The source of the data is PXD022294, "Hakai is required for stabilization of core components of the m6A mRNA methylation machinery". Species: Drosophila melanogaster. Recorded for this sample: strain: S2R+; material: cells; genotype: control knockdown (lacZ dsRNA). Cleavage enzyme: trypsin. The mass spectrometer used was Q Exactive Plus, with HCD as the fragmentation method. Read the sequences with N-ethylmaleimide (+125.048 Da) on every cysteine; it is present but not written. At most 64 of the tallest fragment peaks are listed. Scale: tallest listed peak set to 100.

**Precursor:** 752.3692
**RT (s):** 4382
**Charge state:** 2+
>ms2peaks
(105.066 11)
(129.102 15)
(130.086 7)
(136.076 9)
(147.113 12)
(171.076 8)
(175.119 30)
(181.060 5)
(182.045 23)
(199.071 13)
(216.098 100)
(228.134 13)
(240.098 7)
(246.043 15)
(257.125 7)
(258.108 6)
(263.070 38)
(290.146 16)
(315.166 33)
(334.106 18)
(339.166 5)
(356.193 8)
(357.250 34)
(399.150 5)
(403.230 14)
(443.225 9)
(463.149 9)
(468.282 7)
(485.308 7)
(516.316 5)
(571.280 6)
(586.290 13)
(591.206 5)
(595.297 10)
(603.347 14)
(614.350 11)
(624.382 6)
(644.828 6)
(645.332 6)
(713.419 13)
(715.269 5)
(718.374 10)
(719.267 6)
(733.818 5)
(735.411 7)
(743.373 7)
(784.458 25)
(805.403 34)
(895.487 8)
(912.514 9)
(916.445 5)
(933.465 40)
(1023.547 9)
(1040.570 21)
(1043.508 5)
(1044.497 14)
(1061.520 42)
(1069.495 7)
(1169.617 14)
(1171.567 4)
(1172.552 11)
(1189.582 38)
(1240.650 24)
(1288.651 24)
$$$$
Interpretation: SQVQQQSDSLIDR
Assignment confidence: probable, 90%
PTMs: none; Elemental formula: C60H102N20O25; Monoisotopic mass: 1502.7325 Da; Error: -5.7 ppm; Matched intensity: 56%; Backbone bonds with an ion: 11 of 12; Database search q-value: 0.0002; Protein match: Muscle-specific protein 300 kDa (Msp300, M9MRD1); Residues: 11474-11486; Precursor neutral mass: 1502.724 Da
Peaks accounted for:
y1: 175.12
b2-NH3: 199.07
b2: 216.10
QV internal: 228.13
QQ internal: 257.13
y2: 290.15
b3: 315.17
QVQ internal: 356.19
y3: 403.23
b4: 443.23
y4: 516.32
b5: 571.28
y10-H2O^2: 586.29
y10^2: 595.30
y5: 603.35
y11^2: 644.83
y11^2+i: 645.33
y6: 718.37
precursor-H2O^2: 743.37
y7: 805.40
y8-NH3: 916.45
y8: 933.47
y9-H2O: 1043.51
y9-NH3: 1044.50
y9: 1061.52
y10-H2O: 1171.57
y10-NH3: 1172.55
y10: 1189.58
y11: 1288.65